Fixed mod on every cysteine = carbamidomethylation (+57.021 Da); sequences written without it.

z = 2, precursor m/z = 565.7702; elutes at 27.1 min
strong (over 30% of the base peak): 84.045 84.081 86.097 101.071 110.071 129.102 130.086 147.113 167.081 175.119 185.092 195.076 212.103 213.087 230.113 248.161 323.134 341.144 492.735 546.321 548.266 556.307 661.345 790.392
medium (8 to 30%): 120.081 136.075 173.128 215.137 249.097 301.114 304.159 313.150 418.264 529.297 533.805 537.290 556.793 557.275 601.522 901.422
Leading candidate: [Delta:H(2)C(2)]-EGQEDQGLTK - 0.85
Monoisotopic mass: 1129.5251 Da
Precursor error: +0.6 ppm
Explained intensity: 61%
Bonds covered: 7 of 9
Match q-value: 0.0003
Fragment matches:
- imm. E-H2O, 84.045
- imm. K-NH3, 84.081
- imm. L/I, 86.097
- imm. Q, 101.071
- y1-H2O, 129.102
- y1-NH3, 130.086
- y1, 147.113
- a2, 185.092
- b2-H2O, 195.076
- b2, 213.087
- int LT, 215.137
- y2, 248.161
- int DQG, 301.114
- a3, 313.150
- b3-H2O, 323.134
- b3, 341.144
- y4, 418.264
- y5-NH3, 529.297
- y5, 546.321
- y6, 661.345
- y7, 790.392
- y8-NH3, 901.422

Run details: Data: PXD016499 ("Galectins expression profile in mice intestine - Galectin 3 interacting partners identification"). The sample material stems from Mus musculus. The sample: strain: C57BL/6; material: jejunum enterocytes. The digest was prepared with trypsin. Tandem mass spectra were obtained by HCD.